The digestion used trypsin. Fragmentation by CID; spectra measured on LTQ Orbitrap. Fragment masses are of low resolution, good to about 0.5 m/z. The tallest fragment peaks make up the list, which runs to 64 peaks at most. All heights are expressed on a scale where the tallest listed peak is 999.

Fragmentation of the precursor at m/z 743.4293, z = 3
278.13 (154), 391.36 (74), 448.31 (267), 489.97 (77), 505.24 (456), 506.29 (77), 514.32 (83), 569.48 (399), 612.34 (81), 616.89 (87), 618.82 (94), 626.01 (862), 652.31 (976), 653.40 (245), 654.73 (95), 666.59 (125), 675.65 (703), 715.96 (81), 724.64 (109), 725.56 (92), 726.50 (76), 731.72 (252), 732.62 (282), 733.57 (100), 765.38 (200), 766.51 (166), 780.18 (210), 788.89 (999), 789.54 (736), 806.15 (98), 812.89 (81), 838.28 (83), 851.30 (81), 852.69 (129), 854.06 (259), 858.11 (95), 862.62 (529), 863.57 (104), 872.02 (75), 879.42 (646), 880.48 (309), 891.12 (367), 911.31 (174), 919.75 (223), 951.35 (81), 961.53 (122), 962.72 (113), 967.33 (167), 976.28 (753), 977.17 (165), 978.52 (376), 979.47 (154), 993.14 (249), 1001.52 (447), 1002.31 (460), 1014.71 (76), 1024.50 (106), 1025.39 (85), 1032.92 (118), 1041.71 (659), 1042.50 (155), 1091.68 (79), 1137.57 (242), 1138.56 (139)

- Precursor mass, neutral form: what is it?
  2227.266 Da, where the mass equals 3 times (m/z − 1.00728).

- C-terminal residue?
  K = lysine.

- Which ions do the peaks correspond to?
  y2 at 278.13, y3 at 391.36, y4 at 448.31, y5 at 505.24, y6 at 652.31, y7 at 765.38, y8 at 879.42, y9 at 978.52, y9^2+ at 489.97, y10 at 1091.68, y16^2+ at 858.11, y18^2+ at 951.35, y19^2+ at 1001.52, b5 at 514.32, b10 at 1024.50, b11 at 1137.57, b11^2+ at 569.48, b12^2+ at 626.01, b13^2+ at 675.65, b14^2+ at 732.62, b15^2+ at 788.89, b16^2+ at 862.62, b17^2+ at 891.12, b18^2+ at 919.75, b19^2+ at 976.28, b20^2+ at 1041.71, b12-H2O^2+ at 616.89, b13-H2O^2+ at 666.59, y5 isotope at 506.29, y6 isotope at 653.40, y8 isotope at 880.48, y9 isotope at 979.47, b10 isotope at 1025.39, b11 isotope at 1138.56

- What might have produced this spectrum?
  IITADPKVEGILVNIFGGIMK
Chance of being right: 99%
Alternatives: none close

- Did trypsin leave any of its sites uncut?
  1; cleavage was missed after K7.

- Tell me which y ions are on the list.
  y2, y3, y4, y5, y6, y7, y8, y9, y10, y16, y18 and y19.

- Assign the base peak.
  The ion observed at m/z 788.89 is b15^2+. It represents the first 15 residues (IITADPKVEGILVNI), charge 2+.